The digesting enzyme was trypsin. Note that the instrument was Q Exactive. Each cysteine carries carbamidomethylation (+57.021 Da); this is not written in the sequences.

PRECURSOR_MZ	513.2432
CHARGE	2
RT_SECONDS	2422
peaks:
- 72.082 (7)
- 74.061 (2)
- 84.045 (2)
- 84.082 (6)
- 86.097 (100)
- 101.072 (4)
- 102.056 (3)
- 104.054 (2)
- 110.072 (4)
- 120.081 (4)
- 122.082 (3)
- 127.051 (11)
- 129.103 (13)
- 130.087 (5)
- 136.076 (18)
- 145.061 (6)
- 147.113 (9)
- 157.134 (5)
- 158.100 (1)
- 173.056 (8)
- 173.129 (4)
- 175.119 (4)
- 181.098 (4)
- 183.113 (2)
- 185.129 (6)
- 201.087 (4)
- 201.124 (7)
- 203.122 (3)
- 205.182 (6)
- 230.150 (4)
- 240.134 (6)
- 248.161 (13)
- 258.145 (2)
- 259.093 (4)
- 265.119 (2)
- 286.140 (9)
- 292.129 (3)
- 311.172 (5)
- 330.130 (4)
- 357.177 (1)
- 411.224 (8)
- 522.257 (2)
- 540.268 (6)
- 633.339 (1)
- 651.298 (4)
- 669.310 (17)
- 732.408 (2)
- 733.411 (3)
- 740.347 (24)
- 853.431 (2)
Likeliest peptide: GDLAEEYTK (near certain, 99%)
PTMs: none
Calculated mass: 1024.4713 Da
Precursor error: +0.5 ppm
Bond coverage: 7 of 8
Residues the ladder does not order: G1-D2
Peak identities:
T immonium	74.061
E-H2O immonium	84.045
K-NH3 immonium	84.082
L/I immonium	86.097
E immonium	102.056
y1-H2O	129.103
y1-NH3	130.087
Y immonium	136.076
a2	145.061
y1	147.113
internal LA-CO	157.134
b2	173.056
internal LA	185.129
internal AE	201.087
y2-H2O	230.150
y2	248.161
a3	258.145
internal EE	259.093
internal YT	265.119
b3	286.140
internal AEE	330.130
b4	357.177
y3	411.224
y4-H2O	522.257
y4	540.268
y5-H2O	651.298
y5	669.310
y6	740.347
y7	853.431